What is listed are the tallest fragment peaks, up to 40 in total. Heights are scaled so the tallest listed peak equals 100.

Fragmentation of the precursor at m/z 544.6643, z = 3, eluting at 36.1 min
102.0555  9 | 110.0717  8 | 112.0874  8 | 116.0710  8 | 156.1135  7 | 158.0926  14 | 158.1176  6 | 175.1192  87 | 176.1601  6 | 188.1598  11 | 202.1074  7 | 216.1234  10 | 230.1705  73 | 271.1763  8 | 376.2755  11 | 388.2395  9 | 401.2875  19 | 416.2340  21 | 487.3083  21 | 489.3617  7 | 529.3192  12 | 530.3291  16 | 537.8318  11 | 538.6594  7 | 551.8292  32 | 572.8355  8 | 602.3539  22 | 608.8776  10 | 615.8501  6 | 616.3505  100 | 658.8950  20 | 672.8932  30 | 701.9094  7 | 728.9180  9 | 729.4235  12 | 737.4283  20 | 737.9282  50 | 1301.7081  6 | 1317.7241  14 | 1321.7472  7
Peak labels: b4 at 616.3505, y1 at 175.1192, cleaved tag at 230.1705, b6^2+ at 551.8292, b8^2+ at 672.8932, b5^2+ at 487.3083, b2 at 416.2340, y3 at 401.2875, y4 at 530.3291, y1-17 at 158.0926, b3 at 529.3192, y8^2+ at 608.8776, E immonium at 102.0555, a2 at 388.2395, y2-17 at 271.1763, R-17 immonium at 112.0874, p-18^3+ at 538.6594
Ranked matches:
#1 [+229.1629]-GELSK[+229.1629]EELIR (prob. 99%)
Modified residues: a TMT 6/10/11-plex tag on the N-terminus and a TMT 6/10/11-plex tag on K5
Molecular formula: C66[13C]8H128N16[15N]2O22
Mass error: +3.1 ppm
Explained intensity: 64%
Bond coverage: 8 of 9
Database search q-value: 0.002
From protein: Signal recognition particle receptor subunit alpha (Srpra, Q9DBG7)
Residues: 201-210
Protein's organism: Mus musculus
Neutral mass: 1630.971 Da
Peptide ends: one end was not made by the enzyme

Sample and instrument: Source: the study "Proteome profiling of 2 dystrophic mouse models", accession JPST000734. Source species: Mus musculus. Recorded for this sample: strain: C57BL/6 background; material: tibialis anterior muscle; health: mixed: healthy and Duchenne muscular dystrophy models; time: 16 weeks of age; multiplexed genotypes: wild type, mdx, mdx52 (3 mice each); fraction: IEF fraction 64. Proteins were subjected to digestion with trypsin. MS2 spectra: HCD, acquired on Q Exactive.